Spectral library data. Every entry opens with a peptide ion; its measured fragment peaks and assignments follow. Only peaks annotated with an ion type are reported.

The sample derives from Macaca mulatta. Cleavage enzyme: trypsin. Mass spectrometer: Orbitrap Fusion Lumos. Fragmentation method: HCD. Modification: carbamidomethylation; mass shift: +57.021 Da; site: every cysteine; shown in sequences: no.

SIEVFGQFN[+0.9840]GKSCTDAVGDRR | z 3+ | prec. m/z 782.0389
166.114	10	y(2)^2+
173.129	100	a(2)
175.119	18	y(1)
183.113	7	b(2)-H2O
201.124	58	b(2)
229.118	6	int(EV)
330.167	75	b(3)
331.221	32	y(2)
429.235	22	b(4)
632.810	6	y(11)^2+
652.810	11	y(12)-NH3^2+
655.367	6	y(6)-H2O
661.318	96	y(12)^2+
672.321	6	y(18)^3+
673.372	21	y(6)
718.829	31	y(13)^2+
792.363	25	y(14)^2+
856.394	11	y(15)^2+
875.901	10	y(16)-H2O^2+
884.902	55	y(16)^2+
949.425	11	y(17)-H2O^2+
949.931	18	b(18)^2+
958.435	68	y(17)^2+
1007.968	17	y(18)^2+
1008.472	26	y(18)^2+ M+1
1063.484	11	b(10)-NH3
1063.984	17	y(19)-NH3^2+
1072.490	28	y(19)^2+
Match confidence: 0.99

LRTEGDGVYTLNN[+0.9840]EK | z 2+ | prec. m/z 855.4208
147.112	29	y(1)
253.165	13	b(2)-NH3
258.145	61	y(2)-H2O
276.155	88	y(2)
391.183	30	y(3)
487.219	9	y(4)-H2O
500.284	16	b(4)
505.227	21	y(4)
618.308	10	y(5)
672.331	61	b(6)
719.363	10	y(6)
729.354	12	b(7)
800.425	21	a(8)
828.421	41	b(8)
846.417	27	p-H2O^2+
846.914	36	p-NH3^2+
882.423	12	y(7)
963.492	19	a(9)
991.482	44	b(9)
1038.515	13	y(9)
1074.521	24	b(10)-H2O
1092.533	38	b(10)
1177.620	27	a(11)
1205.616	43	b(11)
1319.658	40	b(12)
1417.648	9	b(13)-NH3
1434.686	100	b(13)
1563.730	25	b(14)
Match confidence: 0.99

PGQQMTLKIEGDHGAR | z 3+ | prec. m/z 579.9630
155.082	13	b(2)
175.119	11	y(1)
255.146	10	a(3)
283.141	37	b(3)
303.179	17	y(3)
411.200	25	b(4)
427.710	16	y(8)^2+
440.238	85	y(4)
491.759	20	y(9)^2+
542.242	14	b(5)
574.290	20	p-NH3^3+
598.823	15	y(11)^2+
612.286	59	y(6)
625.279	11	b(6)-H2O
643.288	13	b(6)
664.344	20	y(12)^2+
719.862	15	y(13)-NH3^2+
723.317	10	y(7)-H2O
728.373	27	y(13)^2+
741.328	100	y(7)
756.370	26	b(7)
783.893	14	y(14)-NH3^2+
792.402	9	y(14)^2+
812.405	12	y(15)-NH3^2+
820.912	67	y(15)^2+
854.411	84	y(8)
884.466	13	b(8)
982.505	29	y(9)
1095.588	11	y(10)
1196.632	11	y(11)
Match confidence: 0.99